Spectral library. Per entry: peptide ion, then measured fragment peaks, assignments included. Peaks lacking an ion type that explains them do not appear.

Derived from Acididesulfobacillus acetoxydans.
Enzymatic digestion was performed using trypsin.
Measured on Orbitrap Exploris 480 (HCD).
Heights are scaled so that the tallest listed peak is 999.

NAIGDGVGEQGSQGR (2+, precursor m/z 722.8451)
158.093  245 a2+
175.120  18 y1+
185.129  16 int AI
186.088  471 b2+
230.077  14 int GDG
232.142  48 y2+
271.179  23 a3+
281.163  30 b3-H2O+
282.145  51 b3-NH3+
286.142  30 int IGD
299.173  323 b3+
329.147  38 int GDGV
343.165  23 int IGDG
356.193  22 b4+
360.200  32 y3+
447.233  32 y4+
471.222  24 b5+
487.740  18 y10++
504.256  146 y5+
510.236  19 b6-H2O+
511.223  19 b6-NH3+
528.244  26 b6+
573.766  31 y12++
599.314  32 a7+
609.303  17 b7-H2O+
610.285  23 b7-NH3+
615.288  36 y6-NH3+
621.302  17 y13-H2O++
621.798  19 y13-NH3++
627.310  26 b7+
630.306  101 y13++
632.313  159 y6+
713.838  36 precursor-H2O++
761.357  86 y7+
800.374  22 y8-H2O+
818.380  784 y8+
917.450  96 y9+
974.471  351 y10+
1089.499  151 y11+
1128.517  63 y12-H2O+
1146.520  999 y12+
1259.605  156 y13+
Probability correct: 99%